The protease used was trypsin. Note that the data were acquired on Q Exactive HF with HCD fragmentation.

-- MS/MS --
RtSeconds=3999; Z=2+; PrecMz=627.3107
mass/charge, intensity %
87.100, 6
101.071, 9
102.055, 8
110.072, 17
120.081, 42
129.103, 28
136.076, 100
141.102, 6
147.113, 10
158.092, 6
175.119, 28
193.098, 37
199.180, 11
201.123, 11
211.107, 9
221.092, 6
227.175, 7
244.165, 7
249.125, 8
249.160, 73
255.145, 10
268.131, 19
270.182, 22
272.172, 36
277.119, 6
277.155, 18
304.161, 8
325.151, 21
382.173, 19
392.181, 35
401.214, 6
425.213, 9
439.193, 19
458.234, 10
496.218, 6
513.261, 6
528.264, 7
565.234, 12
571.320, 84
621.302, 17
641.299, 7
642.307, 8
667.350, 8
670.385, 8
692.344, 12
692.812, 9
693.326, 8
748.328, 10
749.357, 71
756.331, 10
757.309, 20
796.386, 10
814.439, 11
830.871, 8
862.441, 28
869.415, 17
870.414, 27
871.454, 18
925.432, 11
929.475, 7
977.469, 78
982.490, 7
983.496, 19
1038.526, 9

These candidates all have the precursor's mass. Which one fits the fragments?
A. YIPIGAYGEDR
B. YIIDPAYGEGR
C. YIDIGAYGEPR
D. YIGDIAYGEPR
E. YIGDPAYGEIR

Candidate C: YIDIGAYGEPR. b and y ions matched to peaks: 3 for A, 4 for B, 11 for C, 9 for D and 3 for E.

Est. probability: 99%
Peak identities: {"E immonium": 102.055, "Y immonium": 136.076, "y1-NH3": 158.092, "y1": 175.119, "int YG-CO": 193.098, "int YG": 221.092, "a2": 249.160, "y2-NH3": 255.145, "y2": 272.172, "b2": 277.155, "b3": 392.181, "y3": 401.214, "y4": 458.234, "y5": 621.302, "y7": 749.357, "b7": 796.386, "y8": 862.441, "y9": 977.469}